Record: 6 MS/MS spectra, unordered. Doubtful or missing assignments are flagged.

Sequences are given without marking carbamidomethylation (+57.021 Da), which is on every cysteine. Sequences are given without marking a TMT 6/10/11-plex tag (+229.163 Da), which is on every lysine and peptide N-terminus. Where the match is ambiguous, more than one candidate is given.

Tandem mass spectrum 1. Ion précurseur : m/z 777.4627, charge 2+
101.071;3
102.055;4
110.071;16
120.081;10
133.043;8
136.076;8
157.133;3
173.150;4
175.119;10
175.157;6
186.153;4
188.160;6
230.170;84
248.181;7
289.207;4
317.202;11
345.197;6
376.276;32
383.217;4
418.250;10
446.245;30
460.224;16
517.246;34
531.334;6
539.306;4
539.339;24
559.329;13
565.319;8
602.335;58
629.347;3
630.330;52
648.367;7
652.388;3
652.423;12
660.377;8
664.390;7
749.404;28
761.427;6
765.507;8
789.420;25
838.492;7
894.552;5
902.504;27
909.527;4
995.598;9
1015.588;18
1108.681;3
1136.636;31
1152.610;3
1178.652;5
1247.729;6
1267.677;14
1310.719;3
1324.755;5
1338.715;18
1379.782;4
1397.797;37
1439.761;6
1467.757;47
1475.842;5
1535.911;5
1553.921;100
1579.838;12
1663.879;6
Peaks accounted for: y1 +K (376.28) | y4 +M[+15.9949]DK (995.60) | y5 +I (1108.68) | b1 +S (317.20) | b2 +E (446.25) | b3 +I (559.33) | b6 +M[+15.9949]DK (1178.65) | a1 (289.21) | a2 (418.25) | a3 (531.33) | prec (1553.92) | imm(E) (102.06) | tag ion (230.17)
What it could be:
- SEIM[+15.9949]DKK, 0.45
- something else, 0.55

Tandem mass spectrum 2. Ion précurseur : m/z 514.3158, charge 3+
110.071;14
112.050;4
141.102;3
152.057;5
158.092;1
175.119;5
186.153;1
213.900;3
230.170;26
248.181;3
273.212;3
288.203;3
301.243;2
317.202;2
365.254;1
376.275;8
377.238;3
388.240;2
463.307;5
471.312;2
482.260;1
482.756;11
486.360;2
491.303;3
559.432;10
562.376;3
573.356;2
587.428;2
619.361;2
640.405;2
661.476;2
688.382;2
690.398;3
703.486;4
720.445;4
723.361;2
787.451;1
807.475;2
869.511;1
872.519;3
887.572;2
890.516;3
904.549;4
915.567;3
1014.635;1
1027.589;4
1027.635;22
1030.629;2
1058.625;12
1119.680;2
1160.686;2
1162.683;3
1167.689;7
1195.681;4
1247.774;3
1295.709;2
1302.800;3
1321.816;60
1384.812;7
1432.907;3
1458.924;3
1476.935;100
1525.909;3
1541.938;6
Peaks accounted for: y1 +K (376.28) | y2 +S (463.31) | y3 +V (562.38) | y5 +GT (720.45) | y6 +S (807.48) | b1 +K (587.43) | y7-CH4SO (890.52) | b5-CH4SO (915.57) | b6-CH4SO (1014.64) | a1 (559.43) | tag ion (230.17)
What it could be:
- KM[+15.9949]SGTVSK, 0.90

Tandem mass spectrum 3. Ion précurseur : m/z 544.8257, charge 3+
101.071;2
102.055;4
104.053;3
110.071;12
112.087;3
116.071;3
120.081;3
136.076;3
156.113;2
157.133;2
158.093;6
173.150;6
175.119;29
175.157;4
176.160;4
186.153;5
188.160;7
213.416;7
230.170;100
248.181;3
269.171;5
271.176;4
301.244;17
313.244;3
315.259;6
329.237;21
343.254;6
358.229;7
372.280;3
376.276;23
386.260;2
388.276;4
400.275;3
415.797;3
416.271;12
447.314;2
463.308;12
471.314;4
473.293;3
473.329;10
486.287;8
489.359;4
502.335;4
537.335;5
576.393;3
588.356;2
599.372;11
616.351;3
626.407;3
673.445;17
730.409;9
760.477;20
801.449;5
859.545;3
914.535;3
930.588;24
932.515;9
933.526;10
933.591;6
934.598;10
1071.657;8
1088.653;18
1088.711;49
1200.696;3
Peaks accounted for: no ion series assigned
What it could be: not identified

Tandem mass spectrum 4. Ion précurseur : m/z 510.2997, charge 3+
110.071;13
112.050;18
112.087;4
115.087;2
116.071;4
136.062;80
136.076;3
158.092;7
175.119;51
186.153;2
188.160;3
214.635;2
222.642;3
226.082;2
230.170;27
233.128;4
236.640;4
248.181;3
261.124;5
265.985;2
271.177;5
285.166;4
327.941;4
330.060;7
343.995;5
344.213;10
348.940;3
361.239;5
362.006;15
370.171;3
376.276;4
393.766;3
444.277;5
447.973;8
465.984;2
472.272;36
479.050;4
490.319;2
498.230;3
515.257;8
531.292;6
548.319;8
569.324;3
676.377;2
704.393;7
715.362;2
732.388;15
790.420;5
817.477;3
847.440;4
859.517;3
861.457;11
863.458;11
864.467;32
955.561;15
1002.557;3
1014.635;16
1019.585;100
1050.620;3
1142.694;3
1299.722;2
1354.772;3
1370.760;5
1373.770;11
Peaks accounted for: y1 +R (175.12) | y4 +QPD (515.26) | b4++ (393.77) | b6 +LD (1014.64) | b7 +Q (1142.69) | b9 +PD (1354.77) | y1-NH3 (158.09) | y3-NH3 (370.17) | y4-NH3 (498.23) | imm(R-NH3) (112.09) | tag ion (230.17)
What it could be:
- AAGKLDQPDR, 0.60
- something else, 0.40

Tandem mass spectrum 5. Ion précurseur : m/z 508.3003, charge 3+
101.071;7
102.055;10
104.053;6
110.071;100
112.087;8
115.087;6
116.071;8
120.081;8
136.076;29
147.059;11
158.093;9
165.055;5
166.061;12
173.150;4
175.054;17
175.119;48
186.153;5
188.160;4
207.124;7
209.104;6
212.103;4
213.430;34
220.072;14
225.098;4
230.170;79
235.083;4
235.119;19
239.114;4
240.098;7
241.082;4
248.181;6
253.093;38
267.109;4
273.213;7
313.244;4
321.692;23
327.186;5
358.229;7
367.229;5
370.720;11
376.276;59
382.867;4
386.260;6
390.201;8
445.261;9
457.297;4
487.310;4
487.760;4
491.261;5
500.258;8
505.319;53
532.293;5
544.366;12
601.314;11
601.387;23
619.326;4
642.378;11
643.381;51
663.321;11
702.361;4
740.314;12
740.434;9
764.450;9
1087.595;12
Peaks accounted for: no ion series assigned
What it could be: none found

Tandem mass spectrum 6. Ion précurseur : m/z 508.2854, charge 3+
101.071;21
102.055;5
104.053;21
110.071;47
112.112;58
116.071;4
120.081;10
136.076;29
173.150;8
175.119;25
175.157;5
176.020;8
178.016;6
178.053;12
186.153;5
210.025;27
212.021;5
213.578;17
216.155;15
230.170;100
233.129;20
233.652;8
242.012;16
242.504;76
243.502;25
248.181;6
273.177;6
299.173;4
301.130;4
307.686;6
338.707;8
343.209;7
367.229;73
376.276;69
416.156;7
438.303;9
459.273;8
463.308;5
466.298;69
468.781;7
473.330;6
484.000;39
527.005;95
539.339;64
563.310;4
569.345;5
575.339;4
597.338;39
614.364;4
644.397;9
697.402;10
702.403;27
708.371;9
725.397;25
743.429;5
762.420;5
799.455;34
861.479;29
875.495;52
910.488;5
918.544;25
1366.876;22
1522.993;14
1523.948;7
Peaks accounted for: no ion series assigned
What it could be: not identified

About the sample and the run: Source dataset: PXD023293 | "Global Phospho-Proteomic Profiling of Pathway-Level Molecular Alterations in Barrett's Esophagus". Material from Homo sapiens was analysed. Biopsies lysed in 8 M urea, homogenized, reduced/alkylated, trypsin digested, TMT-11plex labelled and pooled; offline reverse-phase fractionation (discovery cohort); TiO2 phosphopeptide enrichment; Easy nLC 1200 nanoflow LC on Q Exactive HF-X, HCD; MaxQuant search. The sample was digested using trypsin. Instrument = Q Exactive HF-X. Where isotope peaks gave a fragment's charge, it was converted to its singly charged m/z.